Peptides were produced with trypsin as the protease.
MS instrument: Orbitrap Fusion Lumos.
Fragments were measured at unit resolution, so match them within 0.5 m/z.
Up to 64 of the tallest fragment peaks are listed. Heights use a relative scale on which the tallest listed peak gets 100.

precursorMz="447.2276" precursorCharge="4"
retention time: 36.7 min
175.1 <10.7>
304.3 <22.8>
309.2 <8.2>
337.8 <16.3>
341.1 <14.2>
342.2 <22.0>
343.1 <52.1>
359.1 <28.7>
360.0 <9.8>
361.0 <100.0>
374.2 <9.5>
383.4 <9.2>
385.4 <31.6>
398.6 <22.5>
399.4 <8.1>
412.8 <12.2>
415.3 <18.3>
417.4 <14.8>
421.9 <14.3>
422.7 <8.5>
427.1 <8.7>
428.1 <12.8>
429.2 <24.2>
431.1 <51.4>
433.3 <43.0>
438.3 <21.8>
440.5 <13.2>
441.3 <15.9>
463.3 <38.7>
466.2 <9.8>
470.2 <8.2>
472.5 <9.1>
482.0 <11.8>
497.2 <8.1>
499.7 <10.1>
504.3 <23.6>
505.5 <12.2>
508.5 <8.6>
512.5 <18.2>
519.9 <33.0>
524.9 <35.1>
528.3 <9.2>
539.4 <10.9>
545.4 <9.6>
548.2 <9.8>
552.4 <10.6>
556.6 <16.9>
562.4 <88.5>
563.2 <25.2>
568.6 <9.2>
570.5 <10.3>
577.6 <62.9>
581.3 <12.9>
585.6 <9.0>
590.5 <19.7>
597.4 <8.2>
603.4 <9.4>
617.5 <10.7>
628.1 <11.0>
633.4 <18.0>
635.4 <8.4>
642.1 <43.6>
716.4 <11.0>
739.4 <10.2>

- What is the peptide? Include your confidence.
  FRKVQHELDEAEER (prob. 99%)

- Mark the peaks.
  175.1 [y1+] | 433.3 [y3+] | 504.3 [y4+] | 633.4 [y5+] | 431.1 [y7++] | 463.3 [b7++] | 519.9 [b8++] | 577.6 [b9++] | 385.4 [b9+++] | 642.1 [b10++] | 304.3 [y2+ or b2+] | 415.3 [y3-H2O+ or b3-NH3+]

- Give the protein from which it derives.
  Myosin-7 (LOC110087836, A0ABM5EJ35), residues 1902 to 1915 (other genes whose proteins hold it: 1).

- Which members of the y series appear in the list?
  y1, y3, y4, y5 and y7.

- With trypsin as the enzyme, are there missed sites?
  2 altogether: after R2 and K3.